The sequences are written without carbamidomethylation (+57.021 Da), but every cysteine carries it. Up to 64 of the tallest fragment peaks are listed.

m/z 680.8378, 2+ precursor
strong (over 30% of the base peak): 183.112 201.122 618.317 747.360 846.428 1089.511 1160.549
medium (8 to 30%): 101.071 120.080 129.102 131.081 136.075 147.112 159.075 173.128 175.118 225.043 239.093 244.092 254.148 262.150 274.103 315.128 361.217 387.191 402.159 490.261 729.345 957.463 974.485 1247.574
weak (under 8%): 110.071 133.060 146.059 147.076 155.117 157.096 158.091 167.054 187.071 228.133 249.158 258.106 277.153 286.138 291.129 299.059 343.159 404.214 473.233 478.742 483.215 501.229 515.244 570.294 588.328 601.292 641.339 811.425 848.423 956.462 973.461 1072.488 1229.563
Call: ISADQVEQEVSR
Est. probability: 0.99
Competing matches: none close
PTMs: none
Molecular formula: C55H93N17O23
Error: -1.5 ppm
Bonds covered: 11 of 11
Observed mass: 1359.661 Da
Fragment assignments:
- y1 +R, 175.118
- y2 +S, 262.150
- y3 +V, 361.217
- y4 +E, 490.261
- y5 +Q, 618.317
- y6 +E, 747.360
- y7 +V, 846.428
- y8 +Q, 974.485
- y9 +D, 1089.511
- y10 +A, 1160.549
- y11 +S, 1247.574
- b2 +IS, 201.122
- b5 +ADQ, 515.244
- y1-NH3, 158.091
- y4-NH3, 473.233
- y5-NH3, 601.292
- y6-H2O, 729.345
- y8-NH3, 957.463
- y8-H2O^2, 478.742
- y9-NH3, 1072.488
- y11-H2O, 1229.563
- b2-H2O, 183.112
- b3-H2O, 254.148
- a2, 173.128
- int SA-CO, 131.081
- int SA, 159.075
- int AD, 187.071
- int QV, 228.133
- int DQ, 244.092
- int EQ, 258.106
- int SAD, 274.103
- int ADQ, 315.128
- int DQV, 343.159
- int SADQ, 402.159
- Imm-Q, 101.071

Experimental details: Proteolytic enzyme: trypsin. Source instrument: Q Exactive HF-X.